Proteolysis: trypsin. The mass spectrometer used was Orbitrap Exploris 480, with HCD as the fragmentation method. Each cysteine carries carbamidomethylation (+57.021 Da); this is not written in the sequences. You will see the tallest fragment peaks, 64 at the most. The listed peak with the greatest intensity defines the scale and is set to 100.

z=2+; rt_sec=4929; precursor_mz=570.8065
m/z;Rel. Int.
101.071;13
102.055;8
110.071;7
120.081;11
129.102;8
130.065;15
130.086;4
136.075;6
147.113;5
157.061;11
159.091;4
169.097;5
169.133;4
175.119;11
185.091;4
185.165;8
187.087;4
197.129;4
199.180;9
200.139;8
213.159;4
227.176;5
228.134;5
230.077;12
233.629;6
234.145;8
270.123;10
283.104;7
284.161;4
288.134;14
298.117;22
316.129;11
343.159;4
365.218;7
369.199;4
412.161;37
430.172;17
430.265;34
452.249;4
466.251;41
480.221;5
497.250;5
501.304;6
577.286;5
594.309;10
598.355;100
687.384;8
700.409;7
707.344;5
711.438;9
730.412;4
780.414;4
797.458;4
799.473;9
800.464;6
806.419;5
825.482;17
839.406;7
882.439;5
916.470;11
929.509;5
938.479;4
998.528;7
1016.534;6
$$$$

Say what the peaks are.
{"598.36": "y6", "412.16": "b3-H2O", "430.27": "y4", "298.12": "b2-H2O", "825.48": "y8", "430.17": "b3", "288.13": "a2", "316.13": "b2", "711.44": "y7", "234.15": "y2", "102.06": "a1", "200.14": "internal-NI-CO", "129.10": "y1-H2O", "365.22": "internal-PAPV", "501.30": "y5", "147.11": "y1", "169.10": "internal-PA", "228.13": "internal-NI", "284.16": "internal-PVS", "197.13": "internal-PV", "452.25": "internal-PAPVS", "159.09": "imm. W", "130.09": "y1-NH3", "169.13": "internal-PV-CO"}

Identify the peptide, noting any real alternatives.
* EWNIPAPVSK: 99%